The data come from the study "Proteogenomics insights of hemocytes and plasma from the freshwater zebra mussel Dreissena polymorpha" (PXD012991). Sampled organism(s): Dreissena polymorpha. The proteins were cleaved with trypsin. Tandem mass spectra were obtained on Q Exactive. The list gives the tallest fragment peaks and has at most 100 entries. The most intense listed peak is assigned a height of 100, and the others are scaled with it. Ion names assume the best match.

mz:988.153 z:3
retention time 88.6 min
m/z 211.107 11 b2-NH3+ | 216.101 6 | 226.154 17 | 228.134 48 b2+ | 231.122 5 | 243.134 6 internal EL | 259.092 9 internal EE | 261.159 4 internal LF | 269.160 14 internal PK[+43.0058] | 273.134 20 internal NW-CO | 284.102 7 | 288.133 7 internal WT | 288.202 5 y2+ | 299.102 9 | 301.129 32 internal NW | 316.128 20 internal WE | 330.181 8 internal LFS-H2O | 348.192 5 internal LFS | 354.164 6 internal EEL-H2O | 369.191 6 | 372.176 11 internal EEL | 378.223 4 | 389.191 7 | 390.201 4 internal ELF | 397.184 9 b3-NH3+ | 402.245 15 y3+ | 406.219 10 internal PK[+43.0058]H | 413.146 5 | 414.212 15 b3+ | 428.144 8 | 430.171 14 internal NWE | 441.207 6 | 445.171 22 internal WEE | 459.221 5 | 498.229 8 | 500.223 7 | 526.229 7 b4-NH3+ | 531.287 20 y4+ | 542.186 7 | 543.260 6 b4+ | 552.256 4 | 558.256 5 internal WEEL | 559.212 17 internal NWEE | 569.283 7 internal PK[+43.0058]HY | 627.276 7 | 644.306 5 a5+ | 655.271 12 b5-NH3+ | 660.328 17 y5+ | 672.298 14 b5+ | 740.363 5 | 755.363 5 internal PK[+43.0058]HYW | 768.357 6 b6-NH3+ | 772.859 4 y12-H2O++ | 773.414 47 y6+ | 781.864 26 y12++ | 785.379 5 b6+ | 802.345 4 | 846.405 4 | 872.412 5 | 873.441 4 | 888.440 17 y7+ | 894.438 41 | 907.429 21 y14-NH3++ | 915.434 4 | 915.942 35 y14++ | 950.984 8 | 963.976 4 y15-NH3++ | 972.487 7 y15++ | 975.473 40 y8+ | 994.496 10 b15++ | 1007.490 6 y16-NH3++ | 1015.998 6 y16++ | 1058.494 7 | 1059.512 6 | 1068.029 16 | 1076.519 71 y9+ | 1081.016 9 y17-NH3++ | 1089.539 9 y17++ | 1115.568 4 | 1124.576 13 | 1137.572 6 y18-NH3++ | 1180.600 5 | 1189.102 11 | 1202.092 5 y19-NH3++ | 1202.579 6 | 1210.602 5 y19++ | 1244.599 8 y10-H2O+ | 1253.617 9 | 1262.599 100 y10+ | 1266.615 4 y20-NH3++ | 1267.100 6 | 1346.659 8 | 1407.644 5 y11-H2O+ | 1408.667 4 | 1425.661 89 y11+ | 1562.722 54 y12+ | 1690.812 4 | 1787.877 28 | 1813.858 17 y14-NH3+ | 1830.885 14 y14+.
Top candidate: INWEELFSLPK[+43.0058]HYWTSDIEENIR (prob. 80%) or anything else (prob. 20%)